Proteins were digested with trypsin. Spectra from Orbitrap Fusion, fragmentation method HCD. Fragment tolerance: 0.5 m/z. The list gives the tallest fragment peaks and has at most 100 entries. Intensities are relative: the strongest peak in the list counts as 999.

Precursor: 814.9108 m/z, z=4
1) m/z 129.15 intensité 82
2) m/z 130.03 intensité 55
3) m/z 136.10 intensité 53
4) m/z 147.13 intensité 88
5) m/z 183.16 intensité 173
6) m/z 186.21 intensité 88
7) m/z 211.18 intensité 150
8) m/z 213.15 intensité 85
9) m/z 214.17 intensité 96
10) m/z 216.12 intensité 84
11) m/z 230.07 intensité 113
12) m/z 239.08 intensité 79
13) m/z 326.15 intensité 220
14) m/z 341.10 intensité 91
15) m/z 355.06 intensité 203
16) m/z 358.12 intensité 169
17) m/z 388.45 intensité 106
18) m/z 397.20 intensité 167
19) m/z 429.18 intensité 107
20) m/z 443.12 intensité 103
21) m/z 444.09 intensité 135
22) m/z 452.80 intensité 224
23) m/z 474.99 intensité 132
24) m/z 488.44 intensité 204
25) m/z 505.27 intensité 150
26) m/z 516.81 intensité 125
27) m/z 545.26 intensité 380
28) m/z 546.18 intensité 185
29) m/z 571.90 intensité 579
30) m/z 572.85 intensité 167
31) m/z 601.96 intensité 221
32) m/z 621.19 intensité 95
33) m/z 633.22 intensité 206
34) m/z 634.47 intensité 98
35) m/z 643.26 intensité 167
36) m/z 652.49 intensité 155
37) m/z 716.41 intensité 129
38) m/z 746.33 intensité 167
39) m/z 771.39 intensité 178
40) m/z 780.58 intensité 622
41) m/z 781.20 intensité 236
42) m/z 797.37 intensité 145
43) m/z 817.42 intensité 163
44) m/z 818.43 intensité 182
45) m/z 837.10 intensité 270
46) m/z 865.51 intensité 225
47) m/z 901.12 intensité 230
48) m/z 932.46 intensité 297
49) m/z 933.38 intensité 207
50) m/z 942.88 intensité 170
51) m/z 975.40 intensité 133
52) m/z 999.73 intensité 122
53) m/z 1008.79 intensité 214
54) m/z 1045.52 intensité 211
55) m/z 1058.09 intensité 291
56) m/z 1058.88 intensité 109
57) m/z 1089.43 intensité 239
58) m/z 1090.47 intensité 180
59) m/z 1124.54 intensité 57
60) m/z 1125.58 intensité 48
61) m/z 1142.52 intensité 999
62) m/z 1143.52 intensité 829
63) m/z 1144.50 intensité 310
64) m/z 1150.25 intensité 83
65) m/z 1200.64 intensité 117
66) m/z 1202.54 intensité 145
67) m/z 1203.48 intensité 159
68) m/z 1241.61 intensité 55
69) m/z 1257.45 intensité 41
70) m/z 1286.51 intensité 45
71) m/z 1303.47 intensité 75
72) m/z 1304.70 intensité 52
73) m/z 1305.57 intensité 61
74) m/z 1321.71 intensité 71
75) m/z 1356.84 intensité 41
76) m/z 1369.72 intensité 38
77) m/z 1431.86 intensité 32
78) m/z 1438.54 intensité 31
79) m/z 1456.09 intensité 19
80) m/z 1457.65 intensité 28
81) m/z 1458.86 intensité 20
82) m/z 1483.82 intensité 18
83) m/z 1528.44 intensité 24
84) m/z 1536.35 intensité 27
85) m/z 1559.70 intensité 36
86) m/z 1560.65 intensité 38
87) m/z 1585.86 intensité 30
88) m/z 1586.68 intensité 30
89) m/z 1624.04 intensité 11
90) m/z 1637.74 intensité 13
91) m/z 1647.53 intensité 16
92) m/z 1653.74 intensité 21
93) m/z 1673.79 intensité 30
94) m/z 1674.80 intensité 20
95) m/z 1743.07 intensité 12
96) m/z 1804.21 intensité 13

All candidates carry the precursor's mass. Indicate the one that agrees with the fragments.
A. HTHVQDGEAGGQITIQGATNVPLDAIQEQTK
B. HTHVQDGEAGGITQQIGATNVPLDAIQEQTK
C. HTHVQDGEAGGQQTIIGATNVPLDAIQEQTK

Select B (HTHVQDGEAGGITQQIGATNVPLDAIQEQTK).

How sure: 0.99
Ion assignments: y1-H2O = 129.15 | y1 = 147.13 | a2 = 211.18 | y2-H2O = 230.07 | b2 = 239.08 | b3-H2O or y3-H2O = 358.12 | b7++ = 388.45 | b8++ = 452.80 | b9++ = 488.44 | y4 = 505.27 | b10++ = 516.81 | b11++ = 545.26 | y10++ = 571.90 | b12++ = 601.96 | y5 = 633.22 | b13++ = 652.49 | b14++ = 716.41 | y6 = 746.33 | b15-H2O++ = 771.39 | b15++ = 780.58 | y7 = 817.42 | b16++ = 837.10 | b17++ = 865.51 | b18++ = 901.12 | y8 = 932.46 | y8 isotope = 933.38 | b19-NH3++ or b19-H2O++ = 942.88 | b9 = 975.40 | b20++ = 1008.79 | y9 = 1045.52 | b21++ = 1058.09 | b11 = 1089.43 | b11 isotope = 1090.47 | y10-H2O = 1124.54 | y10 = 1142.52 | y10 isotope = 1143.52 | b12 = 1202.54 | b13-NH3 = 1286.51 | b13 = 1303.47 | b15 = 1559.70